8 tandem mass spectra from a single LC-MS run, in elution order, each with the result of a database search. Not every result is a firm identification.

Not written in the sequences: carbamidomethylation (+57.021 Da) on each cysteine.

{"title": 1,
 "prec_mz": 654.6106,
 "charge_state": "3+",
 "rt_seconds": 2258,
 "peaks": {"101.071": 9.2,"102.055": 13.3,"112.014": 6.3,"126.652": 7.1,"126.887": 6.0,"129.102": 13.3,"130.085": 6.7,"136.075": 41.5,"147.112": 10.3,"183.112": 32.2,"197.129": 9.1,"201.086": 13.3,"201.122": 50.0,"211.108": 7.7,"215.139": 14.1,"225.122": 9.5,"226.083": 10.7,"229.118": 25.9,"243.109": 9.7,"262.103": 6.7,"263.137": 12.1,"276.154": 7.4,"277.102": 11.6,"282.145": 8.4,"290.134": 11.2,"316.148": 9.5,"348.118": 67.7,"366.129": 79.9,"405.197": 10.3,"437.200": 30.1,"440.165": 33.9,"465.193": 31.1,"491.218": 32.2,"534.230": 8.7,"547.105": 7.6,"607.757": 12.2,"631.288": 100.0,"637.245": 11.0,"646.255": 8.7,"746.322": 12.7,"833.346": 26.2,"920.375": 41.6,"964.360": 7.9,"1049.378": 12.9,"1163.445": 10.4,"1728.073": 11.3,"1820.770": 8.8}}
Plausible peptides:
* EVAENQQN(deam)QSSDPEEEK (prob. 0.40)
* EVAENQQNQ(deam)SSDPEEEK (prob. 0.20)
* EVAEN(deam)QQNQSSDPEEEK (prob. 0.15)
* EVAENQQ(deam)NQSSDPEEEK (prob. 0.15)
* something unlisted (prob. 0.10)
Protein: Band 4.1-like protein 2 (EPB41L2, O43491) | Organism: Homo sapiens | Observed mass: 1960.810 Da
Fragment assignments (first sequence): 631.288 is y5, 201.122 is a2, 920.375 is y8, 833.346 is y7, 229.118 is b2, 102.055 is a1, 129.102 is y1-H2O, 746.322 is y6, 1163.445 is y10, 147.112 is y1, 405.197 is y3, 316.148 is y5++, 101.071 is imm. Q, 534.230 is y4, 646.255 is y11++, 282.145 is b3-H2O, 211.108 is b2-H2O, 276.154 is y2, 130.085 is y1-NH3

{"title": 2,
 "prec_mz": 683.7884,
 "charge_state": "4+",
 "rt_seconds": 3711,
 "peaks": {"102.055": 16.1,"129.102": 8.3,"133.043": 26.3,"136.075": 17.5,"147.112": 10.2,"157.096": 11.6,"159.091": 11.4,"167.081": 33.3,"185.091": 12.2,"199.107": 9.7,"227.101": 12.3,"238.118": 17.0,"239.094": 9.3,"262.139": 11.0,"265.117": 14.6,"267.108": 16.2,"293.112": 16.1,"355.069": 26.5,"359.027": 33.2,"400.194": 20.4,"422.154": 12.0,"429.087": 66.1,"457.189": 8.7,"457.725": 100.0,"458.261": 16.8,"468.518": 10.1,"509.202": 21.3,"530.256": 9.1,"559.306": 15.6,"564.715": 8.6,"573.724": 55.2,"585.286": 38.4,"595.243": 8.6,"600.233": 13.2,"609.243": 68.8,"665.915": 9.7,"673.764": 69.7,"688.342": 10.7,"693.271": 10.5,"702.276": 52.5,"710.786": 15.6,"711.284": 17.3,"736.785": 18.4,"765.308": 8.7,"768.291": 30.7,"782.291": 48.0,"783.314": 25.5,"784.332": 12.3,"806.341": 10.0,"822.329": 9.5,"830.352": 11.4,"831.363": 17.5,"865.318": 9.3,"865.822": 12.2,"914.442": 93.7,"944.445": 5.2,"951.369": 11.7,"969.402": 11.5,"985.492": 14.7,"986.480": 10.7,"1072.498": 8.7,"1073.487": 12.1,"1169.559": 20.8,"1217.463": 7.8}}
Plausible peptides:
* HEPHQDSGEEAEGCPSAPEETPVDK (prob. 0.99)
Intensity explained: 63% | Protein: Calmin (CLMN, Q96JQ2) | Organism: Homo sapiens | Observed mass: 2731.124 Da
Fragment assignments: 457.725 is y8++, 914.442 is y8, 673.764 is b12++, 609.243 is b11++, 573.724 is b10++, 702.276 is b13++, 782.291 is b14++, 585.286 is y11++, 167.081 is internal PS-H2O, 133.043 is imm. C(cam), 509.202 is b9++, 1169.559 is y11, 400.194 is y7-H2O++, 458.261 is y4, 267.108 is b2, 102.055 is imm. E, 559.306 is y5, 600.233 is b11-H2O++, 227.101 is internal EP, 185.091 is internal PS, 865.822 is b16-NH3++, 157.096 is internal PS-CO, 262.139 is y2, 688.342 is y6, 693.271 is b13-H2O++, 147.112 is y1, 468.518 is b13+++, 199.107 is internal TP, 865.318 is b16-H2O++, 457.189 is internal PEET, 564.715 is b10-H2O++, 129.102 is y1-H2O

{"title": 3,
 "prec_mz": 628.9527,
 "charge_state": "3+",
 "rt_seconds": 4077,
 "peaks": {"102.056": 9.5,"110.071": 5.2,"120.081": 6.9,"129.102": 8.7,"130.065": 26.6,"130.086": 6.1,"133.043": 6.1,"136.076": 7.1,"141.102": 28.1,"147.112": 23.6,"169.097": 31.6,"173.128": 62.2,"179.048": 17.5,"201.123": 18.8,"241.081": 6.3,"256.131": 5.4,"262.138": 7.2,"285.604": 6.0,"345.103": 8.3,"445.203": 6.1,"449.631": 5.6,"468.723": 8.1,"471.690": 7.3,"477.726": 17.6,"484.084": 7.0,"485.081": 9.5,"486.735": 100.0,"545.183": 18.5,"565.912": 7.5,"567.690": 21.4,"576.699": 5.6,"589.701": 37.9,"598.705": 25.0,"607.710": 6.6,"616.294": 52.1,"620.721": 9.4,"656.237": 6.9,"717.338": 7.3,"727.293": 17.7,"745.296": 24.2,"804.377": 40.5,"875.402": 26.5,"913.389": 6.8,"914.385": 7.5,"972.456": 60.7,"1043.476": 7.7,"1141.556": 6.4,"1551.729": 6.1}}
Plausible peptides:
* SLN(deam)GGDEAPAPASTPQEDK (prob. 0.99)
Intensity explained: 66% | Protein: Differentially expressed in FDCP 6 homolog (DEF6, Q9H4E7) | Organism: Homo sapiens | Observed mass: 1883.836 Da
Fragment assignments: 486.735 is y9++, 173.128 is a2, 972.456 is y9, 616.294 is y5, 804.377 is y7, 169.097 is internal AP, 141.102 is internal AP-CO, 875.402 is y8, 745.296 is b8, 147.112 is y1, 201.123 is b2, 727.293 is b8-H2O, 477.726 is y9-H2O++, 102.056 is imm. E, 129.102 is y1-H2O, 345.103 is internal N(deam)GGD, 914.385 is b10 isotope, 717.338 is y6, 262.138 is y2, 913.389 is b10, 130.086 is y1-NH3

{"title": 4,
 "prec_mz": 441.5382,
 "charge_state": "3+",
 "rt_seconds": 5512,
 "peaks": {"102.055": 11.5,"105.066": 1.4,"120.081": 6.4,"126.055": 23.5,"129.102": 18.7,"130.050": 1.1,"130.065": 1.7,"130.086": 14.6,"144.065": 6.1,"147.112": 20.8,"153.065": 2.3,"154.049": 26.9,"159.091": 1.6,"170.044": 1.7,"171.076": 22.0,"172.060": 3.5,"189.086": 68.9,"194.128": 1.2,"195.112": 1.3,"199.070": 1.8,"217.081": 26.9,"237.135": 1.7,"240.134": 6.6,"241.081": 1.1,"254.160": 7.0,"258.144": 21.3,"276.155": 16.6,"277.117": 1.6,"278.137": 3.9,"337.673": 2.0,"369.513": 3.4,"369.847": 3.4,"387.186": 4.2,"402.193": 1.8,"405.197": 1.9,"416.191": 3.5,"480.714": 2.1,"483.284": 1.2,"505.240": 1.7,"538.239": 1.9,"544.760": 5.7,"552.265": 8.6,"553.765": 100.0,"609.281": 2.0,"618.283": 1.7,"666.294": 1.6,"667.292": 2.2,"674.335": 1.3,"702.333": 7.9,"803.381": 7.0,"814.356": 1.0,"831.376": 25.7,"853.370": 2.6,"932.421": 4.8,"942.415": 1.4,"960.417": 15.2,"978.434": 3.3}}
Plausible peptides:
* SEPRWDFEEK (prob. 0.99)
Intensity explained: 72% | Protein: Alpha-N-acetylgalactosaminide alpha-2,6-sialyltransferase 1 (ST6GALNAC1, Q9NSC7) | Organism: Homo sapiens | Observed mass: 1321.593 Da
Fragment assignments: 553.765 is y8++, 189.086 is a2, 217.081 is b2, 831.376 is internal PRWDFE, 258.144 is y2-H2O, 147.112 is y1, 129.102 is y1-H2O, 276.155 is y2, 130.086 is y1-NH3, 102.055 is imm. E, 552.265 is y4, 702.333 is internal PRWDF, 254.160 is internal PR, 120.081 is imm. F, 544.760 is y8-H2O++, 387.186 is y3-H2O, 369.847 is y8+++ isotope, 369.513 is y8+++, 853.370 is y6, 667.292 is y5, 609.281 is y9-H2O++, 405.197 is y3, 199.070 is b2-H2O, 505.240 is y7++, 618.283 is y9++, 277.117 is internal FE, 159.091 is imm. W

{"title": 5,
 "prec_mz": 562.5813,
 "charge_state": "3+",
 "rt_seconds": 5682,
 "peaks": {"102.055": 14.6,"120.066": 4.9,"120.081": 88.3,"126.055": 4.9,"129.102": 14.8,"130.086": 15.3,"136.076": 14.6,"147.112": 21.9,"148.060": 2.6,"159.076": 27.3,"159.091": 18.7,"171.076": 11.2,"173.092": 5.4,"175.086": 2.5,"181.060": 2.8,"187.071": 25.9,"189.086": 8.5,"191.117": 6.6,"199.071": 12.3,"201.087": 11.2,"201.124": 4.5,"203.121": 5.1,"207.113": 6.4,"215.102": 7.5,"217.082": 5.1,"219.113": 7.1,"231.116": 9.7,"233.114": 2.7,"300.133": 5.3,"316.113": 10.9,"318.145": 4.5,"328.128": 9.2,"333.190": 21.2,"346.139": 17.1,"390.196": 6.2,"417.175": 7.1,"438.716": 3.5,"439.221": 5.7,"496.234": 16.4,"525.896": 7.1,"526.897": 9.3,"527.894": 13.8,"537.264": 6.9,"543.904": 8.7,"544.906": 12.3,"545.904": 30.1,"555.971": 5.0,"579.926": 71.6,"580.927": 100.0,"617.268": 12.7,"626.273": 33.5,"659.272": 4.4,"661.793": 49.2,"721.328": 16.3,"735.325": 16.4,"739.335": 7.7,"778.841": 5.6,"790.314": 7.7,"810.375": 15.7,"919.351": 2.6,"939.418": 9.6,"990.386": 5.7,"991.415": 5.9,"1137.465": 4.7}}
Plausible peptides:
* ESFAEMN(deam)RGSNEWK (prob. 0.80)
* ESFAEMNRGSN(deam)EWK (prob. 0.20)
Protein: Cytochrome c oxidase subunit 4 isoform 1, mitochondrial (COX4I1, P13073) | Organism: Homo sapiens | Observed mass: 1684.722 Da
Fragment assignments (first sequence): 120.081 is imm. F, 661.793 is y11++, 626.273 is y10++, 147.112 is y1, 333.190 is y2, 159.091 is imm. W, 346.139 is b3-H2O, 496.234 is y8++, 735.325 is y12++, 130.086 is y1-NH3, 129.102 is y1-H2O, 102.055 is a1, 617.268 is y10-H2O++, 199.071 is b2-H2O, 189.086 is a2, 417.175 is b4-H2O, 778.841 is y13++, 217.082 is b2, 438.716 is y7++

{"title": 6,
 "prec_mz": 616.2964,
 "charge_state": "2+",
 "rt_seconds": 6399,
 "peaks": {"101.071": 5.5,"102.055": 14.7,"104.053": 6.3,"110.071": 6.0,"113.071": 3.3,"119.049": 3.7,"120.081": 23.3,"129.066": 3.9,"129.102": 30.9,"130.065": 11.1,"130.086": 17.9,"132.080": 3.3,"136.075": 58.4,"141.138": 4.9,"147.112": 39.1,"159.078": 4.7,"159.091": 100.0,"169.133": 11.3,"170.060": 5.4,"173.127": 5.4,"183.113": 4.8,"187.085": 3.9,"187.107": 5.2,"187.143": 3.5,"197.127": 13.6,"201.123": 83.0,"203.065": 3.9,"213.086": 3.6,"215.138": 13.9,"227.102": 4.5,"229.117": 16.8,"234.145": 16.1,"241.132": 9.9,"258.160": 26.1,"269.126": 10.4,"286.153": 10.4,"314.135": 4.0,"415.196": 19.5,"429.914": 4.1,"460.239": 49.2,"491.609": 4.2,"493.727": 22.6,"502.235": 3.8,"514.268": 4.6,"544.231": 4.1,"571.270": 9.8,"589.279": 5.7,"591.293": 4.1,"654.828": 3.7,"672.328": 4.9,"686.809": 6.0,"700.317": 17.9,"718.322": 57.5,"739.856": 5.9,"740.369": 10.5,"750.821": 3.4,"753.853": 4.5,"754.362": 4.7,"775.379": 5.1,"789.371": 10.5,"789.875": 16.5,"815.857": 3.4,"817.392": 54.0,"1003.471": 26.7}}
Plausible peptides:
* DIWVQ(deam)EPESK (prob. 0.99)
Intensity explained: 66% | Protein: Amine oxidase [flavin-containing] A (MAOA, P21397) | Organism: Homo sapiens | Observed mass: 1230.578 Da
Fragment assignments: 159.091 is imm. W, 201.123 is a2, 718.322 is y6, 817.392 is y7, 460.239 is y4, 147.112 is y1, 129.102 is y1-H2O, 1003.471 is y8, 258.160 is internal WV-CO, 493.727 is y8-NH3++, 415.196 is b3, 130.086 is y1-NH3, 700.317 is y6-H2O, 229.117 is b2, 234.145 is y2, 102.055 is imm. E, 286.153 is internal WV, 571.270 is y5-H2O, 589.279 is y5, 514.268 is b4, 227.102 is internal EP, 314.135 is internal PES, 502.235 is y8++

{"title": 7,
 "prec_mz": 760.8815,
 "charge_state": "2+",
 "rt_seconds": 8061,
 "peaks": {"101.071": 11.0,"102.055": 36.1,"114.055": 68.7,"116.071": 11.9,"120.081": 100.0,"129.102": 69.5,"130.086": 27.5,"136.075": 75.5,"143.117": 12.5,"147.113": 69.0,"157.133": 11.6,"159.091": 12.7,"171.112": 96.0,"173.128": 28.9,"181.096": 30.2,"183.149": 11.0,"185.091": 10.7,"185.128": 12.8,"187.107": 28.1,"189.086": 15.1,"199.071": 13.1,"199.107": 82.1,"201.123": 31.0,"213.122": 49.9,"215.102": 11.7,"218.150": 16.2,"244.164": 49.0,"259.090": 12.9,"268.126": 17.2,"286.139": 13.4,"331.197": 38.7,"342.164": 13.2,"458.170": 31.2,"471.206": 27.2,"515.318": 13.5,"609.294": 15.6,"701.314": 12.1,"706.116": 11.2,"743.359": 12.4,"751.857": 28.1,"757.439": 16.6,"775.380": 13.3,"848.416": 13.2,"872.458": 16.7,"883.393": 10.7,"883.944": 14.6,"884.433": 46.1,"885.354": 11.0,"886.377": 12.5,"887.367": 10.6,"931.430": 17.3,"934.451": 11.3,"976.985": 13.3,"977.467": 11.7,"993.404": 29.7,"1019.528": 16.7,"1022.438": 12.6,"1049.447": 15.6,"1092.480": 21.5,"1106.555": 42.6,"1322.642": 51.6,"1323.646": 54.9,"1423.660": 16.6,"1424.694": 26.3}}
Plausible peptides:
* PTSESFDLELASPK (prob. 0.90)
Intensity explained: 51% | Protein: Dedicator of cytokinesis protein 2 (DOCK2, Q92608) | Organism: Homo sapiens | Observed mass: 1519.748 Da
Fragment assignments: 120.081 is imm. F, 171.112 is a2, 199.107 is b2, 129.102 is y1-H2O, 147.113 is y1, 1323.646 is y12 isotope, 1322.642 is y12, 244.164 is y2, 1106.555 is y10, 331.197 is y3, 102.055 is imm. E, 181.096 is b2-H2O, 130.086 is y1-NH3, 268.126 is b3-H2O, 1019.528 is y9, 872.458 is y8, 757.439 is y7, 189.086 is internal TS, 515.318 is y5, 286.139 is b3, 185.128 is internal LA, 157.133 is internal LA-CO, 185.091 is internal SP

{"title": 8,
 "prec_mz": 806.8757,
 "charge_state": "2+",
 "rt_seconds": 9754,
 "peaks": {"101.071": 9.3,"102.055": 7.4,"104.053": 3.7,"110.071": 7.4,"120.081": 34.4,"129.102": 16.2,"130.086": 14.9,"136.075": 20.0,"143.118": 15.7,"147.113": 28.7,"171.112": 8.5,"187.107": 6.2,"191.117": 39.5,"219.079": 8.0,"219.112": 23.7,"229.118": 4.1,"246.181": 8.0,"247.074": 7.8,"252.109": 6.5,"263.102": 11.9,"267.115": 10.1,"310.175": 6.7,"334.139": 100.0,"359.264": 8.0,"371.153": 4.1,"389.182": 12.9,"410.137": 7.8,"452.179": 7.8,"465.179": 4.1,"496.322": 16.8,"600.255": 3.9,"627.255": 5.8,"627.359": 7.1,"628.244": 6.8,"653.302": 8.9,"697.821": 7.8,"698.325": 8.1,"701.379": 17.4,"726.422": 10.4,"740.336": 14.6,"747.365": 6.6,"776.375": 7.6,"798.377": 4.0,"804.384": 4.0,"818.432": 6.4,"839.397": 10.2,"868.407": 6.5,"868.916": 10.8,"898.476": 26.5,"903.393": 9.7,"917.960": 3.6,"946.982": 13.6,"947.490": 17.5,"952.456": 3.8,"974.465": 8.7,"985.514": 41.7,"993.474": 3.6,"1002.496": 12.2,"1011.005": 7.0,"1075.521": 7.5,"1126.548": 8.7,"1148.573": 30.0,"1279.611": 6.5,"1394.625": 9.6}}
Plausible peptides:
* AFDMYSGDVMHLVK (prob. 0.99)
Intensity explained: 63% | Protein: Protein FAM3D (FAM3D, Q96BQ1) | Organism: Homo sapiens | Observed mass: 1611.737 Da
Fragment assignments: 334.139 is b3, 985.514 is y9, 191.117 is a2, 120.081 is imm. F, 1148.573 is y10, 147.113 is y1, 898.476 is y8, 219.112 is b2, 136.075 is imm. Y, 496.322 is y4, 129.102 is y1-H2O, 130.086 is y1-NH3, 263.102 is internal FD, 726.422 is y6, 1394.625 is y12, 698.325 is y12++ isotope, 246.181 is y2, 219.079 is internal DM-CO, 359.264 is y3, 697.821 is y12++, 247.074 is internal DM, 410.137 is internal DMY, 110.071 is imm. H, 627.359 is y5, 628.244 is b5, 1279.611 is y11, 465.179 is b4, 104.053 is imm. M

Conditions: Sample: Homo sapiens. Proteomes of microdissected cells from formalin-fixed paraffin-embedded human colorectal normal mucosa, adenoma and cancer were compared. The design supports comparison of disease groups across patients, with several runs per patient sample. Sample conditions: material: colorectal tissue, microdissected cells (FFPE); clinical group: normal mucosa. Proteolytic enzyme: trypsin. MS/MS fragmentation: HCD.